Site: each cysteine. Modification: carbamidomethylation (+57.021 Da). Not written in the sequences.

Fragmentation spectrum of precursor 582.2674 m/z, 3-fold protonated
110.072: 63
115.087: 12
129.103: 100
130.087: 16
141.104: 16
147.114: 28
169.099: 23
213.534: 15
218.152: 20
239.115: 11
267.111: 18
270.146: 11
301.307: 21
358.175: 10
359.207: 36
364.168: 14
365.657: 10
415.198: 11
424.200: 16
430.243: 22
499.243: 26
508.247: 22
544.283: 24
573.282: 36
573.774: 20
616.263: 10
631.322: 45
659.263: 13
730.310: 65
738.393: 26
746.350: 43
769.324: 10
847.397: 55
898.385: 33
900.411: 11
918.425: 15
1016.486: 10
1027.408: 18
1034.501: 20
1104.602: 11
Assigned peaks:
730.310,b8
847.397,y8
631.322,y6
746.350,y7
359.207,y3
898.385,b10
499.243,y10-18^2+
544.283,y5
169.099,internal AP
508.247,y10^2+
430.243,y4
424.200,y8^2+
141.104,internal AP-28
918.425,y9
659.263,b7
900.411,y9-18
415.198,b5
270.146,internal PAT
365.657,b8^2+
358.175,b4
Peptide: GGKDGEDAPATN[+0.9840]SNAPSR, probability 99%
Modified residues: deamidation on N12; Molecular formula: C68H109N23O31; Calculated monoisotopic mass: 1743.7660 Da; Mass error: +8.2 ppm; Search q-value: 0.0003; From protein: Fibronectin type III domain-containing protein 1 (FNDC1, Q4ZHG4)

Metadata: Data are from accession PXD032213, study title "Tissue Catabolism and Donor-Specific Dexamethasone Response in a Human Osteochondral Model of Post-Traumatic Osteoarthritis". Organism: Homo sapiens. Sample conditions: material: explant culture medium; clinical group: normal (Collins grade 0-1); treatment: mechanical injury + TNF-alpha/IL-6/sIL-6R; dose: 60% strain impact; 25 ng/mL TNF-alpha + 50 ng/mL IL-6 + 250 ng/mL sIL-6R; time: pooled medium days 3-21; medium: low-glucose phenol red-free DMEM. Digestion of the proteins employed trypsin. How were the spectra acquired? On Q Exactive HF-X, using HCD.